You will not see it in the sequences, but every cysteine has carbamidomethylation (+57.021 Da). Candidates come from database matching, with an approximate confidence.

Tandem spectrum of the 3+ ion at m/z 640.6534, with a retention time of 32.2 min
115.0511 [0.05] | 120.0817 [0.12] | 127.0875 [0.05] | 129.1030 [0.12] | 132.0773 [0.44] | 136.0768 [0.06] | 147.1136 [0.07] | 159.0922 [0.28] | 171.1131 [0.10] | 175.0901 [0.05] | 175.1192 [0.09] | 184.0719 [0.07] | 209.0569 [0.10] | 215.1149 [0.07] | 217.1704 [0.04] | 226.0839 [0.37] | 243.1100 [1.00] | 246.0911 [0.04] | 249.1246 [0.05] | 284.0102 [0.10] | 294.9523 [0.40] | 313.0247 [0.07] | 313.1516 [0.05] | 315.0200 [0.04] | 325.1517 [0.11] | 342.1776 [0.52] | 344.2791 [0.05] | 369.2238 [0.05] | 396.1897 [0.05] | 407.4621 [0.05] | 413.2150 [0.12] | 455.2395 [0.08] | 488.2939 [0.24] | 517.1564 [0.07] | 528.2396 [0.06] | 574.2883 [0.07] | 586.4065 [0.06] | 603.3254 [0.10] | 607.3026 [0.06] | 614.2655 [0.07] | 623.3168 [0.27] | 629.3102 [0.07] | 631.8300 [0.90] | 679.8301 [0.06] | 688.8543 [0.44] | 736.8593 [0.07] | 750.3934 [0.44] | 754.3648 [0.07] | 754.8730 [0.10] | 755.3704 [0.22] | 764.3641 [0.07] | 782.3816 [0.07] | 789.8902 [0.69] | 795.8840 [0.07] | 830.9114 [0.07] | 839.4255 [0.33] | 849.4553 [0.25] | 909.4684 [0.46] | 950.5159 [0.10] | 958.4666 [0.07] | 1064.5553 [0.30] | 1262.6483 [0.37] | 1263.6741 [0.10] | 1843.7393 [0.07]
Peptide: NQVAMNPTN[Deamidated]TVFDAKRL - 0.90
Chemical formula: C82H134N24O27S
Error: -9.7 ppm
Bond coverage: 6 of 16
Protein match: Heat shock cognate 71 kDa protein (HSPA8, P11142)
Residues: 57-73
Taxon: Homo sapiens
Neutral mass: 1918.938 Da
Order not fixed by the main ion series: N1-Q2, P7-T8, N9-L17
Peaks accounted for: 120.08 Imm-F | 215.11 a2 | 226.08 b2-NH3 | 243.11 b2 | 325.15 b3-NH3 | 342.18 b3 | 396.19 b4-NH3 | 413.22 b4 | 623.32 y11-NH3^2 | 631.83 y11^2 | 688.85 y12^2 | 754.36 y13^2 | 754.87 y13^2 iso1 | 789.89 y14^2 | 830.91 y15-NH3^2 | 839.43 y15^2 | 1064.56 y9 | 1262.65 y11

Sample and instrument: Organism(s): Homo sapiens. Fragmentation method: HCD.